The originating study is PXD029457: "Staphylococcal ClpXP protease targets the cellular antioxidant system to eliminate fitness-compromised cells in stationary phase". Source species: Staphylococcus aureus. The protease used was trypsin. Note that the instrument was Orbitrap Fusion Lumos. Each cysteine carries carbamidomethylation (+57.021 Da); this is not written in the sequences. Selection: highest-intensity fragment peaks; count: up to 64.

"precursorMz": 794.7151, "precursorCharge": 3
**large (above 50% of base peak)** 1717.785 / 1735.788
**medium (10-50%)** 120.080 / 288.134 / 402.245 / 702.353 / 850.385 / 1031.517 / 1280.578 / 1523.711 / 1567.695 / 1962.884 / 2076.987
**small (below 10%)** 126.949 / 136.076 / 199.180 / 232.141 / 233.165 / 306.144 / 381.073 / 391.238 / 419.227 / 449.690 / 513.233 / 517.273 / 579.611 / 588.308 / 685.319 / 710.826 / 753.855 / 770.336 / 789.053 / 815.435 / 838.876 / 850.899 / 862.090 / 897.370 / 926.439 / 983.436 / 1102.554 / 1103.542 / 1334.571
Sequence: GTFIIDPDGVVQASEINADGIGR, carrying a calcium ion in place of two protons (+37.947 Da) at an undetermined site
ID confidence: 90%
Species: Staphylococcus aureus
Precursor neutral mass: 2381.123 Da
Assignments: 232.141 (y2), 402.245 (y4), 517.273 (y5), 588.308 (y6), 702.353 (y7), 815.435 (y8), 1031.517 (y10), 1102.554 (y11), 1735.788 (y17), 2076.987 (y20), 306.144 (b3), 419.227 (b4), 897.370 (b8), 1280.578 (b12), 1567.695 (b15), 685.319 (y7-NH3), 1717.785 (y17-H2O), 1103.542 (y21-H2O 2+), 288.134 (b3-H2O), 1962.884 (b19-H2O), 120.080 (F immonium)